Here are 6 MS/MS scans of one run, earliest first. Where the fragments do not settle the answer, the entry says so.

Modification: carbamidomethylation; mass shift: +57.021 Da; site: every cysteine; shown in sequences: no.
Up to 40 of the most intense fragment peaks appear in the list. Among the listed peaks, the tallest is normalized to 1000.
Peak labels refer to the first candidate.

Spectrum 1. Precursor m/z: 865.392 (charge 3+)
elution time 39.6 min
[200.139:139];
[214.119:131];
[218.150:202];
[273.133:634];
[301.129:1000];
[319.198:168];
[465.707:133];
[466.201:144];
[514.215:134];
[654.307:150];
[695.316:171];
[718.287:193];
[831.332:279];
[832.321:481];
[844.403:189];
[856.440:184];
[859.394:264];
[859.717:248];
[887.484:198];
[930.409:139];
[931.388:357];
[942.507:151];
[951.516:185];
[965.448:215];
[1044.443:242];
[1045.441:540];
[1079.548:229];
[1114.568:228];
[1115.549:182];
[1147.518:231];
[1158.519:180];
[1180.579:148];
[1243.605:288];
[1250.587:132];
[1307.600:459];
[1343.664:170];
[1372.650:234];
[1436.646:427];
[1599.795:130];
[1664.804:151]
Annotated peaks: y2-H2O 200.139 | internal NV 214.119 | y2 218.150 | a2 273.133 | b2 301.129 | y3 319.198 | b8(2+) 466.201 | b9-H2O(2+) 514.215 | y12(2+) 654.307 | b6 718.287 | b7 832.321 | precursor-H2O(3+) 859.394 | precursor-NH3(3+) 859.717 | b8 931.388 | y8 965.448 | b9 1045.441 | y21(2+) 1147.518 | b10 1158.519 | y12-CH4SO 1243.605 | y11 1250.587 | y12 1307.600 | y13-CH4SO 1372.650 | y13 1436.646
Call: HYTSNN[Deamidated]NVNIEGGDINHM[Oxidation]TFTAK
Estimated confidence: possible
Not ruled out: HYTSN[Deamidated]NNVNIEGGDINHM[Oxidation]TFTAK (unlikely); HYTSNNN[Deamidated]VNIEGGDINHM[Oxidation]TFTAK (unlikely)
From protein: Apolipophorins (100120378, A0A7M7G5E8)

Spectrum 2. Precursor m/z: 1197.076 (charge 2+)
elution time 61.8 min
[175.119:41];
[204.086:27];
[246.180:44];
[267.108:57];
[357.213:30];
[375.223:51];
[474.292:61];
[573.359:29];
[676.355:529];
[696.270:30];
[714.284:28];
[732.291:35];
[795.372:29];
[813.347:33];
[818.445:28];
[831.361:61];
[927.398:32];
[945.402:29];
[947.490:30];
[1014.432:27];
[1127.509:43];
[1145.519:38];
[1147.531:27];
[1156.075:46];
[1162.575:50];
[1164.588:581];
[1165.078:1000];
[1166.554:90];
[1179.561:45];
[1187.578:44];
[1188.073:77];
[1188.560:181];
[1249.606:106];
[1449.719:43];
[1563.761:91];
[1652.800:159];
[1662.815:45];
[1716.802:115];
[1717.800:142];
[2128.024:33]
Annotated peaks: no ion series assigned
Call: no confident match

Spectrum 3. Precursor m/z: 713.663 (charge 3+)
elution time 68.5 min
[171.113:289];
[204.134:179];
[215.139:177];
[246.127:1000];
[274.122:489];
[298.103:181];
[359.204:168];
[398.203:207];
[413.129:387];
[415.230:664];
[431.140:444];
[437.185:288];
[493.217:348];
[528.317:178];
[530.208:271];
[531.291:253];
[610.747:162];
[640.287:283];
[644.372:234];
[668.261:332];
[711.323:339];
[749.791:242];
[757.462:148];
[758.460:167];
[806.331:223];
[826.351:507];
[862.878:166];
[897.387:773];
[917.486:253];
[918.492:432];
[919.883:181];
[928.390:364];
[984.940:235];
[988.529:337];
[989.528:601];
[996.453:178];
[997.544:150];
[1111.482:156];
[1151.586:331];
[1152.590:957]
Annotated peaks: b2 171.113 | y2 204.134 | y4-NH3 398.203 | y4 415.230 | y5 528.317 | y17-NH3(2+) 919.883 | y17(2+) 928.390 | y18(2+) 984.940
Call: GLLGNANNEPSDDYILPNGK with a potassium ion in place of a proton (+37.956 Da) (unlocalised)
Estimated confidence: possible

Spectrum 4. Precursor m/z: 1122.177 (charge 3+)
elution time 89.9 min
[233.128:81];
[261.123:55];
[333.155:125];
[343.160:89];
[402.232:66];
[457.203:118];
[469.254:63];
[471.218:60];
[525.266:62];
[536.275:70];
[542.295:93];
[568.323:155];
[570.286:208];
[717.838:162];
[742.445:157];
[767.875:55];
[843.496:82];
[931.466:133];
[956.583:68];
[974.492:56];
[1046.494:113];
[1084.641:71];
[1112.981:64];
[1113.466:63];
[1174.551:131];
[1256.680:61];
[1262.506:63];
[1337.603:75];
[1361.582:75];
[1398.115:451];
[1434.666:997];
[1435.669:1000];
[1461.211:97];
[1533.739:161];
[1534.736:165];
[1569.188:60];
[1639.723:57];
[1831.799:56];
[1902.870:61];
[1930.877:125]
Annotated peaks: internal PY-CO 233.128 | internal PY 261.123 | b3 343.160 | b4 457.203 | y3 469.254 | internal QDNI 471.218 | a5 542.295 | y4 568.323 | b5 570.286 | y11(2+) 717.838 | y7 931.466 | y8 1046.494 | y9 1174.551 | y10 1337.603 | y23(2+) 1398.115 | y11 1434.666 | y11 13C 1435.669 | y12 1533.739 | y12 13C 1534.736 | y26(2+) 1569.188 | b16 1831.799
Call: VQDNIPNSWSGYEGYVVPYQDTFDVFFR with a sodium ion in place of a proton (+21.982 Da) (unlocalised)
Estimated confidence: possible

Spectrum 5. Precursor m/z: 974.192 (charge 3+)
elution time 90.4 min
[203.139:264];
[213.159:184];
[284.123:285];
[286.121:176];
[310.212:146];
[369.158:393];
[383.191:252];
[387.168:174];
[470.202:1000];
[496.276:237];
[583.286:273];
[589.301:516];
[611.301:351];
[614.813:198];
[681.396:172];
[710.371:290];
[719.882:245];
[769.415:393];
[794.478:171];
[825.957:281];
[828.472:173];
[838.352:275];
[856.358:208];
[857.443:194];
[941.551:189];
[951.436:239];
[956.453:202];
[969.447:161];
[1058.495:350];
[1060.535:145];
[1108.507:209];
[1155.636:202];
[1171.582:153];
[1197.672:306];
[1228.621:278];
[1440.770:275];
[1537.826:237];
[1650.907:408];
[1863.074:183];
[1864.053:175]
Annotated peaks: y2 203.139 | b2 213.159 | internal PAD 284.123 | internal PMG 286.121 | b3 310.212 | internal VPAD 383.191 | internal PMGT 387.168 | internal PAWD 470.202 | b5 496.276 | y6 589.301 | internal PADVLD 611.301 | b14(2+) 769.415 | b15(2+) 825.957 | y10 1058.495 | y11 1171.582 | b13 1440.770 | b14 1537.826 | b15 1650.907 | b17 1863.074
Call: LVPADVLDVFKQDPIVLPAWDPMGTLA
Estimated confidence: probable
From protein: Bleomycin hydrolase (100117484, A0A7M7H9Q7)
Cleavage: one end was not made by the enzyme

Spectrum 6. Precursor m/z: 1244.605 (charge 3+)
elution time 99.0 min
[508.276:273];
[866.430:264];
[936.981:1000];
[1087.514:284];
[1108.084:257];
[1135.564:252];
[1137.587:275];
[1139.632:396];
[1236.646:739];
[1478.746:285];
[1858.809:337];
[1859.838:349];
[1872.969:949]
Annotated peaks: internal PPEAI 508.276 | y8 866.430 | y18(2+) 936.981 | y11 1137.587 | y12 1236.646 | b17 1858.809 | y18 1872.969
Call: LSSGHDMPM[Oxidation]IGLGTWQMPPEAIEVAVTAALESGYR selected as M+1
Estimated confidence: unlikely
Not ruled out: LSSGHDM[Oxidation]PMIGLGTWQMPPEAIEVAVTAALESGYR selected as M+1 (unlikely); LSSGHDMPMIGLGTWQM[Oxidation]PPEAIEVAVTAALESGYR selected as M+1 (unlikely); LSSGHDMPMIGLGTW[Oxidation]QMPPEAIEVAVTAALESGYR selected as M+1 (unlikely)

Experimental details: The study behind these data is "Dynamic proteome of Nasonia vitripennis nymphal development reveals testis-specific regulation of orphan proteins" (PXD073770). Species: Nasonia vitripennis. Enzyme used for proteolysis: trypsin. The data come from Q Exactive HF.